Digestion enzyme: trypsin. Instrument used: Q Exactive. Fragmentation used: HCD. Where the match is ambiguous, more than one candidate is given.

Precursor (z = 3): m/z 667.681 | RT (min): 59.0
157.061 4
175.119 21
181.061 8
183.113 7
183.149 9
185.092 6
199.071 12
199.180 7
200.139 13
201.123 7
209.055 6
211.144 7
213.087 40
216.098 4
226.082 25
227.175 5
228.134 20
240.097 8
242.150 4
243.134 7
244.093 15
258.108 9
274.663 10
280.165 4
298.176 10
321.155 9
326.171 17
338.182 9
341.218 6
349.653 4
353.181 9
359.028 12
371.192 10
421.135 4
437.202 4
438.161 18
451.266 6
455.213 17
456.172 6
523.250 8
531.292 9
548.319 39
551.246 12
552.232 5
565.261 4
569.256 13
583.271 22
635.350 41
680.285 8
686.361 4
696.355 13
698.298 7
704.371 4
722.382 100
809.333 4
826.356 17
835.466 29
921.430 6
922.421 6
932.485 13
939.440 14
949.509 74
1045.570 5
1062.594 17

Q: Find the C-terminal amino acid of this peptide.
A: The residue is arginine (R).

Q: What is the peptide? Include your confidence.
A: ENPDIEQLLNLSSPIYR 99%

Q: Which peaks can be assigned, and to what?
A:
722.382 y6
949.509 y8
635.350 y5
213.087 int(PD)
548.319 y4
835.466 y7
226.082 b2-H2O
583.271 int(PDIEQ)
175.119 y1
228.134 int(LN)
438.161 b4-H2O
326.171 int(PDI)
1062.594 y9
826.356 b7
455.213 int(PDIE)
244.093 b2
939.440 b8
932.485 y8-NH3
200.139 int(LN-CO)
569.256 b5
696.355 int(PDIEQL)
551.246 b5-H2O
371.192 int(IEQ)
274.663 y4 2+
298.176 int(SPI)
183.149 int(PI-CO)
258.108 int(EQ)
531.292 y4-NH3
353.181 y6-NH3 2+
321.155 y2-NH3
338.182 y2
240.097 int(EQ-H2O)
680.285 b6-H2O
183.113 int(LS-H2O)
199.180 int(LL-CO)
201.123 int(LS)
211.144 int(PI)
243.134 int(IE)
698.298 b6
921.430 b8-H2O
341.218 int(LLN)
456.172 b4
922.421 b8-NH3
185.092 int(SP)
451.266 y3
1045.570 y9-NH3
552.232 b5-NH3
227.175 int(LL)
242.150 int(QL)
809.333 b7-NH3
216.098 a2
280.165 int(SPI-H2O)
704.371 y6-H2O